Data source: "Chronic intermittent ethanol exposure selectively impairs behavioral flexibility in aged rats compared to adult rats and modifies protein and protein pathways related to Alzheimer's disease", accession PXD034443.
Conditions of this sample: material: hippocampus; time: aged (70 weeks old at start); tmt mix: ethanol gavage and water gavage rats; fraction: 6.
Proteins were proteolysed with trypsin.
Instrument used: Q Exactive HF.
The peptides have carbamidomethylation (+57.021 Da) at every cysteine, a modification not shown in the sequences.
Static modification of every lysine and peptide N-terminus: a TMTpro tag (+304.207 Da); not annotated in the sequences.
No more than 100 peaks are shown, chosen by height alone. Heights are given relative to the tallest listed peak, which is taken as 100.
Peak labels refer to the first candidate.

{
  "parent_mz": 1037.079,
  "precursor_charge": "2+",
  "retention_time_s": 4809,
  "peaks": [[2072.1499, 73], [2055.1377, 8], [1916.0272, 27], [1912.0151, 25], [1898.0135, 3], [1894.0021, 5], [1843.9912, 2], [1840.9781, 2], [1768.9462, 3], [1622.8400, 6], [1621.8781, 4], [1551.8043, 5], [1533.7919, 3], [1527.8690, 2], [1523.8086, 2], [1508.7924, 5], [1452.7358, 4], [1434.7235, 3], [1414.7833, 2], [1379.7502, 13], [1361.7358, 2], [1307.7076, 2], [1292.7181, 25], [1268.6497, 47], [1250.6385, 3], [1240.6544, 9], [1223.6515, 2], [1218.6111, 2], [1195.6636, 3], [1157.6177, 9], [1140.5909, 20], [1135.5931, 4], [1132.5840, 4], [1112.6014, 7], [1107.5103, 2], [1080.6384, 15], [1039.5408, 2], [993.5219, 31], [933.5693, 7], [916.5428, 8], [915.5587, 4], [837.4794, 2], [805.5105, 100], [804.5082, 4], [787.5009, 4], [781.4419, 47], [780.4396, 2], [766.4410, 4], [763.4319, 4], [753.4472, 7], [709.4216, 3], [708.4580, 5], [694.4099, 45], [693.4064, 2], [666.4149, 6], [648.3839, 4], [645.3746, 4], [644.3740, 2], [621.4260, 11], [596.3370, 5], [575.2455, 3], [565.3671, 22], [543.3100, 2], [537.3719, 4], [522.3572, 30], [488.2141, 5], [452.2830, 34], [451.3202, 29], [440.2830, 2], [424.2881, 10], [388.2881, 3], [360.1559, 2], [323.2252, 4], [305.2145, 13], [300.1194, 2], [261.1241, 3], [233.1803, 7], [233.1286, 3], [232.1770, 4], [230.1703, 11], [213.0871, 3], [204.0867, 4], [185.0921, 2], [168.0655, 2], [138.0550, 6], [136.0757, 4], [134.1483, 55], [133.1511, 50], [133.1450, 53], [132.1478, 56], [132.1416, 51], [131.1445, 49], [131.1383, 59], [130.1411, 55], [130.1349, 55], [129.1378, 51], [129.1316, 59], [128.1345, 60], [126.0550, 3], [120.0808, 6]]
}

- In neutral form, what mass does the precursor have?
  Applying (m/z − 1.00728) × 2 yields 2072.143 Da.

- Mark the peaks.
  451.32 is y1 +K | 522.36 is y2 +A | 621.43 is y3 +V | 708.46 is y4 +S | 805.51 is y5 +P | 933.57 is y6 +Q | 1080.64 is y7 +F | 1195.66 is y8 +D | 1292.72 is y9 +P | 1379.75 is y10 +S | 1508.79 is y11 +E | 1621.88 is y12 +L | 452.28 is b1 +F | 565.37 is b2 +L | 694.41 is b3 +E | 781.44 is b4 +S | 993.52 is b6 +PD | 1140.59 is b7 +F | 1268.65 is b8 +Q | 1452.74 is b10 +PS | 1551.80 is b11 +V | 1622.84 is b12 +A | 787.50 is y5-H2O | 915.56 is y6-H2O | 916.54 is y6-NH3 | 1361.74 is y10-H2O | 763.43 is b4-H2O | 1250.64 is b8-H2O | 1434.72 is b10-H2O | 1533.79 is b11-H2O | 424.29 is a1 | 537.37 is a2 | 666.41 is a3 | 753.45 is a4 | 1112.60 is a7 | 1240.65 is a8 | 1523.81 is a11 | 185.09 is internal SP | 213.09 is internal PD | 300.12 is internal SPD | 360.16 is internal PDF | 488.21 is internal PDFQ | 120.08 is imm(F) | 305.21 is cleaved tag | 128.13 is reporter | 129.13 is reporter | 129.14 is reporter | 130.13 is reporter | 130.14 is reporter | 131.14 is reporter | 131.14 is reporter | 132.14 is reporter | 132.15 is reporter | 133.15 is reporter | 133.15 is reporter | 134.15 is reporter

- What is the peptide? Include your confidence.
  FLESPDFQPSVAK
Probability: 0.99
Could also be: none found